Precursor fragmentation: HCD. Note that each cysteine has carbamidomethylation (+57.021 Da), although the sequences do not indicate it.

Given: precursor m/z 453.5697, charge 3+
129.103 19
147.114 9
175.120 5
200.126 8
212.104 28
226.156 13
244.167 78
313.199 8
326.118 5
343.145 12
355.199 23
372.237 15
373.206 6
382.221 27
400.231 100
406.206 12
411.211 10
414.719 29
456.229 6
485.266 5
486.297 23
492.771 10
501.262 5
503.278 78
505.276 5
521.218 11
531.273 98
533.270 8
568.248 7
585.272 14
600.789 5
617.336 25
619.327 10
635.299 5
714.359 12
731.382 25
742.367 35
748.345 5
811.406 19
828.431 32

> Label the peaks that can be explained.
y1 = 147.11, y2 = 244.17, y3 = 373.21, y4 = 486.30, y5 = 617.34, y6 = 731.38, y7 = 828.43, y7(2+) = 414.72, b3 = 313.20, b4 = 400.23, b5 = 531.27, b7 = 742.37, y1-H2O = 129.10, y2-H2O = 226.16, y3-H2O = 355.20, y6-NH3 = 714.36, y7-NH3 = 811.41, y7-NH3(2+) = 406.21, b4-H2O = 382.22, a4 = 372.24, a5 = 503.28, internal-PN = 212.10, internal-MPN = 343.15, internal-PNML = 456.23, internal-PNMLE = 585.27

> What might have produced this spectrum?
RGVSMPNMLEPK, 0.99

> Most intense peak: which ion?
Ion b4 is the peak at m/z 400.231: the first 4 residues (RGVS), charge 1+.

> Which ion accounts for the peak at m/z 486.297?
What appears at m/z 486.297 is y4, namely the last 4 residues (LEPK), charge 1+.